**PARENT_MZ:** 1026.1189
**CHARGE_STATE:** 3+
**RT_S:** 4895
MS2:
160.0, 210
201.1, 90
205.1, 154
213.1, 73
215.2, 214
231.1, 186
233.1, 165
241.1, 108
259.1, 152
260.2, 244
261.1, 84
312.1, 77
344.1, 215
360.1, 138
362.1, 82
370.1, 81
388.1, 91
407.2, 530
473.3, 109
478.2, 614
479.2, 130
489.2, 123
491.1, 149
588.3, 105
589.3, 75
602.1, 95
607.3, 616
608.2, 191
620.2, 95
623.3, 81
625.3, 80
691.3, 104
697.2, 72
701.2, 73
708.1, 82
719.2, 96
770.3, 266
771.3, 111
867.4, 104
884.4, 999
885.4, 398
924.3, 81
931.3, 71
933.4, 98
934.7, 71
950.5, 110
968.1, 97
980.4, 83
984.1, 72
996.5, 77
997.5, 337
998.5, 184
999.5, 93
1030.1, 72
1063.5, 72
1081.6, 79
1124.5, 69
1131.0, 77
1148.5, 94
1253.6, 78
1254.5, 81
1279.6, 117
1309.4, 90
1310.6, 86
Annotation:
260.2,y2
407.2,y3
478.2,y4
607.3,y5
770.3,y6
884.4,y7
997.5,y8
1148.5,y9
233.1,b2
362.1,b3
491.1,b4
620.2,b5
719.2,b6
360.1,b6++
344.1,b3-H2O
602.1,b5-H2O
701.2,b6-H2O
931.3,b8-H2O
205.1,a2
691.3,a6
479.2,y4 isotope
608.2,y5 isotope
771.3,y6 isotope
885.4,y7 isotope
998.5,y8 isotope
First choice: MTEEEVETVLAGHEDSNGC[Trioxidation]INYEAFLK
ID confidence: likely
Measured neutral mass: 3075.335 Da

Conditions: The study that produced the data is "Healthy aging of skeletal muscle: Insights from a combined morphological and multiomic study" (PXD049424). The specimen is from Homo sapiens. Enzymatic digestion was performed using trypsin. Precursors were fragmented using HCD; instrument: Orbitrap Fusion Lumos. Fragment m/z values are accurate only to about 0.5.